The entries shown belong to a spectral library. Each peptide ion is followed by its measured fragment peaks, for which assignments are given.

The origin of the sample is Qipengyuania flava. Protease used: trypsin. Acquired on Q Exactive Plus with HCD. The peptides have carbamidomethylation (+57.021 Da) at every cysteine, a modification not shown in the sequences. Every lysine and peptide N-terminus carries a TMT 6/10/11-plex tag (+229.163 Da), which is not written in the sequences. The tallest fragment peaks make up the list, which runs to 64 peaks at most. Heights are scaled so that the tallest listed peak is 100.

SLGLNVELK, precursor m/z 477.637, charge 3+
* 102.055 | 14 "immonium E"
* 120.081 | 28
* 136.075 | 3
* 141.102 | 4
* 159.091 | 3
* 165.102 | 2
* 169.097 | 3
* 171.112 | 2 "int. LG"
* 175.119 | 12
* 175.156 | 10
* 183.112 | 19
* 186.123 | 4
* 197.128 | 9
* 199.881 | 2
* 201.123 | 5 "int. VE-CO"
* 229.117 | 16 "int. VE"
* 230.170 | 55 "cleaved tag"
* 248.181 | 3
* 300.701 | 3 "y(3)-H2O 2+"
* 305.799 | 2
* 315.259 | 3
* 317.201 | 11 "b(1)"
* 329.239 | 3
* 343.254 | 3
* 375.273 | 4
* 376.227 | 3
* 376.275 | 100 "y(1)"
* 378.203 | 2
* 384.744 | 3
* 386.260 | 2
* 400.275 | 4
* 402.287 | 3 "a(2)"
* 407.252 | 3 "y(5)-H2O 2+"
* 430.286 | 17 "b(2)"
* 433.296 | 10
* 459.313 | 3 "a(3)"
* 468.773 | 3
* 486.303 | 3
* 487.308 | 91 "b(3)"
* 489.359 | 91 "y(2)"
* 492.261 | 3
* 572.397 | 10 "a(4)"
* 586.340 | 14
* 599.393 | 3
* 600.391 | 73 "b(4)"
* 617.408 | 3
* 618.400 | 56 "y(3)"
* 628.387 | 32
* 686.439 | 16 "a(5)"
* 687.425 | 3
* 700.435 | 5 "y(4)-NH3"
* 713.434 | 3
* 714.433 | 97 "b(5)"
* 717.469 | 4 "y(4)"
* 727.450 | 4
* 813.498 | 7 "b(6)"
* 925.511 | 3 "b(7)-NH3"
* 942.538 | 4 "b(7)"
Conf.: 0.99

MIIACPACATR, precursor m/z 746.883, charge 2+
* 110.071 | 10
* 112.087 | 7 "immonium R-NH3"
* 133.043 | 18 "immonium C(cam)"
* 136.075 | 6
* 156.077 | 16
* 158.091 | 5 "y(1)-NH3"
* 175.119 | 39 "y(1)"
* 175.155 | 8
* 188.159 | 9
* 216.097 | 3
* 229.167 | 3
* 230.170 | 100 "cleaved tag"
* 232.076 | 3 "int. AC"
* 238.118 | 3
* 248.181 | 10
* 259.139 | 6 "y(2)-NH3"
* 329.127 | 9 "int. ACP"
* 329.239 | 5
* 329.709 | 3
* 333.216 | 22 "a(1)"
* 361.210 | 69 "b(1)"
* 376.275 | 9
* 446.298 | 14 "a(2)"
* 458.251 | 6
* 474.293 | 50 "b(2)"
* 490.206 | 3 "y(4)-NH3"
* 505.295 | 3
* 529.294 | 17
* 561.333 | 9
* 587.378 | 32 "b(3)"
* 608.348 | 3
* 642.376 | 14
* 658.296 | 7 "y(6)-NH3"
* 658.414 | 26 "b(4)"
* 674.376 | 3
* 675.328 | 14 "y(6)"
* 701.383 | 8
* 701.878 | 8
* 715.397 | 6
* 715.870 | 4
* 724.873 | 6
* 729.420 | 3
* 737.387 | 3
* 738.383 | 7 "p-NH3 2+"
* 790.448 | 3 "a(5)"
* 818.450 | 30 "b(5)"
* 820.436 | 3
* 835.359 | 16 "y(7)"
* 857.459 | 7
* 906.386 | 31 "y(8)"
* 937.414 | 8
* 938.430 | 6
* 986.530 | 8 "b(7)"
* 1019.474 | 39 "y(9)"
* 1132.555 | 32 "y(10)"
* 1146.549 | 3 "b(8)"
* 1263.593 | 16
* 1318.630 | 8 "b(10)"
* 1333.670 | 6
* 1334.643 | 21
* 1335.645 | 55
* 1336.335 | 3
* 1336.640 | 60
* 1338.663 | 17
Conf.: 0.99